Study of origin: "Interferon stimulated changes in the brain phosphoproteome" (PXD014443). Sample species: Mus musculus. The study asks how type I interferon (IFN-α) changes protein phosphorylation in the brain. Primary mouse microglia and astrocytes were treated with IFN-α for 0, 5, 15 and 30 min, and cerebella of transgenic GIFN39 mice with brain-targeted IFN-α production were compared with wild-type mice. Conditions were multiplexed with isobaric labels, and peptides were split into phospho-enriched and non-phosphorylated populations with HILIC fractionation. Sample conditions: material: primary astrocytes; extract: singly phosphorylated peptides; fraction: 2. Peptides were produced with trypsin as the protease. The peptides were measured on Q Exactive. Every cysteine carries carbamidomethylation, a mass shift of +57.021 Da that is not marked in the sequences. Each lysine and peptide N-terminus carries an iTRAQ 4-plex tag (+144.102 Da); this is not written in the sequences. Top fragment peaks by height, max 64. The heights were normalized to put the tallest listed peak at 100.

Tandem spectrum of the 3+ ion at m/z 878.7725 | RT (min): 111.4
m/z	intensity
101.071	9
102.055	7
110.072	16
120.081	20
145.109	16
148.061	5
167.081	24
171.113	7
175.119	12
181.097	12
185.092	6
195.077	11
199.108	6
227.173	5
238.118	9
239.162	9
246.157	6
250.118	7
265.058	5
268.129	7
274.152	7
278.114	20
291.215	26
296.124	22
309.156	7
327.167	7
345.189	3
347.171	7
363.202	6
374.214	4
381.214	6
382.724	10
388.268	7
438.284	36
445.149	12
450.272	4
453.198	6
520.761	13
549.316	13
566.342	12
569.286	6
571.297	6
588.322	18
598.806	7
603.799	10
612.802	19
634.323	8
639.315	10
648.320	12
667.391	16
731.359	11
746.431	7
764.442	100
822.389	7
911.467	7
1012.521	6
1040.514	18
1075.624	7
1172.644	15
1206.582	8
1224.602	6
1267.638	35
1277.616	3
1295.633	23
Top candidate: EASRPPEEPSAPS(ph)PTLPTQFK, secure, 99%
Formula: C108[13C]6H181N28[15N]2O39P
Calculated monoisotopic mass: 2633.2982 Da
Share of listed intensity explained: 75%
Bonds covered: 14 of 20
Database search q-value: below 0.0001
Source protein: Negative elongation factor A (Nelfa, Q8BG30)
Protein positions: 351-371
Precursor neutral mass: 2633.296 Da
Peak annotations:
ion	m/z
imm. Q	101.071
imm. E	102.055
imm. F	120.081
tag ion	145.109
PS-H2O internal	167.081
PT-CO internal	171.113
PT-H2O internal	181.097
PS internal	185.092
PT internal	199.108
a1	246.157
PS(ph) internal	265.058
b1	274.152
y1	291.215
PTQ-H2O internal	309.156
PTQ internal	327.167
b2	345.189
y5-NH3^2+	374.214
y5^2+	382.724
y2	438.284
PPEE internal	453.198
b8^2+	520.761
y3-NH3	549.316
y3	566.342
b9^2+	569.286
b4-NH3	571.297
b4	588.322
b10-H2O^2+	603.799
b10^2+	612.802
b11-H2O^2+	639.315
b11^2+	648.320
y4	667.391
b13-H3PO4^2+	731.359
y5-H2O	746.431
y5	764.442
b7	911.467
a8	1012.521
b8	1040.514
y8	1075.624
b10-H2O	1206.582
b10	1224.602
a11	1267.638
b11-H2O	1277.616
b11	1295.633